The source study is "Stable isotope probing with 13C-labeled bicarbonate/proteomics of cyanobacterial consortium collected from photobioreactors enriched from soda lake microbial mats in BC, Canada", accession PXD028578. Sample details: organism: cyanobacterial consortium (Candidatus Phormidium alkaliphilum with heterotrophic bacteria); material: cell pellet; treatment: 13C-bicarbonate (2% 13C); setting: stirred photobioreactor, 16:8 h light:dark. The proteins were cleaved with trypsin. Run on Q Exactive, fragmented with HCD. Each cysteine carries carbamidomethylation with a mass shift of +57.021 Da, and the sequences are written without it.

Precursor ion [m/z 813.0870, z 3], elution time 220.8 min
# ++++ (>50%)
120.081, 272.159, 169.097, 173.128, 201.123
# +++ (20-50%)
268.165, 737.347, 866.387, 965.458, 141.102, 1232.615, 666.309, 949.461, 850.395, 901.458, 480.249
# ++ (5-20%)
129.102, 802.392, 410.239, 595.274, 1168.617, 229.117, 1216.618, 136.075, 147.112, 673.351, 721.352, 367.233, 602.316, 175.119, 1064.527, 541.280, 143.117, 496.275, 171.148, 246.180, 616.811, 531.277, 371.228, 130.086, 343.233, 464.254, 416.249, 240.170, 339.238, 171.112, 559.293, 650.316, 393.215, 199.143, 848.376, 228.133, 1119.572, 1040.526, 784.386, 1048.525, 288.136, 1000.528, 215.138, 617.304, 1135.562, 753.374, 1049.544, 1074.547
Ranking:
* SIAVGMVETLGFPAVVEAADSM[Oxidation]VK - 0.99
Calculated mass: 2436.2280 Da
Matched intensity: 84%
Backbone bonds with an ion: 16 of 23
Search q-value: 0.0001
Measured neutral mass: 2436.239 Da
Order taken from the database: S1-I2, G5-M6, V7-F12
Ion assignments: 147.112 -> y1, 246.180 -> y2, 393.215 -> y3, 480.249 -> y4, 595.274 -> y5, 666.309 -> y6, 737.347 -> y7, 866.387 -> y8, 965.458 -> y9, 1064.527 -> y10, 1135.562 -> y11, 1232.615 -> y12, 616.811 -> y12^2+, 201.123 -> b2, 272.159 -> b3, 371.228 -> b4, 559.293 -> b6, 129.102 -> y1-H2O, 130.086 -> y1-NH3, 416.249 -> y4-CH4SO, 531.277 -> y5-CH4SO, 602.316 -> y6-CH4SO, 673.351 -> y7-CH4SO, 802.392 -> y8-CH4SO, 848.376 -> y8-H2O, 901.458 -> y9-CH4SO, 1000.528 -> y10-CH4SO, 1168.617 -> y12-CH4SO, 410.239 -> b5-H2O, 541.280 -> b6-H2O, 173.128 -> a2, 343.233 -> a4, 141.102 -> int(PA-CO), 143.117 -> int(AV-CO), 169.097 -> int(PA), 171.112 -> int(AV), 171.148 -> int(VV-CO), 199.143 -> int(VV), 215.138 -> int(TL), 228.133 -> int(AVG), 229.117 -> int(VE), 268.165 -> int(PAV), 288.136 -> int(VGM), 367.233 -> int(PAVV), 496.275 -> int(PAVVE), 120.081 -> imm(F)